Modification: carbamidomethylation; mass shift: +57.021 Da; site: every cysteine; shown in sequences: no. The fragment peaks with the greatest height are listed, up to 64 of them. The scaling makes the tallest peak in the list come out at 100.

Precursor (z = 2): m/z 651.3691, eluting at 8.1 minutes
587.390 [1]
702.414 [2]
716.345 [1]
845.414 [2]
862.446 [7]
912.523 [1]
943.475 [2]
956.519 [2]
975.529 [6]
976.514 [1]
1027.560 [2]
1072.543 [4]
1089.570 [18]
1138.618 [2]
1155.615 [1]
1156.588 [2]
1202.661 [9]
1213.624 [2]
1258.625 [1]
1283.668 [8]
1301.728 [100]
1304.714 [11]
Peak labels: y5 = 587.39 | y6 = 702.41 | y7-17 = 845.41 | y7 = 862.45 | b8 = 956.52 | y8 = 975.53 | b9 = 1027.56 | y9-17 = 1072.54 | y9 = 1089.57 | b10 = 1155.62 | y10 = 1202.66 | p = 1301.73
What it could be:
- VLNLCDKLAQK | 99%
Precursor error: +4.9 ppm | Backbone bonds with an ion: 9 of 10 | Protein's organism: Escherichia coli | Neutral mass: 1300.724 Da | Residues the ladder does not order: K7-L8

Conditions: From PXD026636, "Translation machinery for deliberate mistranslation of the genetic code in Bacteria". This one is from Escherichia coli. Sample conditions: material: affinity-purified GFP-mCherry reporter protein; extract: trypsin and chymotrypsin digest. The protease here was trypsin. Analysis was carried out on timsTOF Pro.